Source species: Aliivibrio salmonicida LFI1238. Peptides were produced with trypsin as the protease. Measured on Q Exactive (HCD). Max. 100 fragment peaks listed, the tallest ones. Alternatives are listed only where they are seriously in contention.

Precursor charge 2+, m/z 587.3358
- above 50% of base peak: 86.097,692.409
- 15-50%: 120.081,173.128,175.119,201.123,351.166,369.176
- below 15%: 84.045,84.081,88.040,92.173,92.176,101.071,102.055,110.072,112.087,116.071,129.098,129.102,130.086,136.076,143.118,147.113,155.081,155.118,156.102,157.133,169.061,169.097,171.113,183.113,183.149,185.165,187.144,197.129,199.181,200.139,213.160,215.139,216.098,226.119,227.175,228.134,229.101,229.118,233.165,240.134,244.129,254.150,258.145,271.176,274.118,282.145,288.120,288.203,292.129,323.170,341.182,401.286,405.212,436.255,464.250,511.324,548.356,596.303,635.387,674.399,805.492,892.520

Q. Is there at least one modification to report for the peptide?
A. Yes. Reportable: cyclisation to pyroglutamate on the N-terminus.

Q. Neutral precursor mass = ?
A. Taking the proton mass 1.00728 off the m/z and then multiplying by 2 gives 1172.657 Da.

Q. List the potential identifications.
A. (pyro)-QGLSLGSFILR (confident)

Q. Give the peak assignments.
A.
84.045,a1
86.097,imm(L/I)
101.071,imm(Q)
112.087,imm(R-17)
120.081,imm(F)
143.118,internal GL-28
169.061,b2
171.113,internal GL
173.128,internal LS-28
175.119,y1
183.113,internal LS-18
199.181,internal IL-28
201.123,internal LS
227.175,internal IL
240.134,internal GLS-18
254.150,a3
258.145,internal GLS
271.176,y2-17
274.118,internal GSF-18
282.145,b3
288.203,y2
292.129,internal GSF
341.182,a4
351.166,b4-18
369.176,b4
401.286,y3
405.212,internal LGSF
464.250,b5-18
548.356,y4
635.387,y5
674.399,y6-18
692.409,y6
805.492,y7
892.520,y8

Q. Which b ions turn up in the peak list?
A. b2, b3 and b4.

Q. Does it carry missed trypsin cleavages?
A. There are none.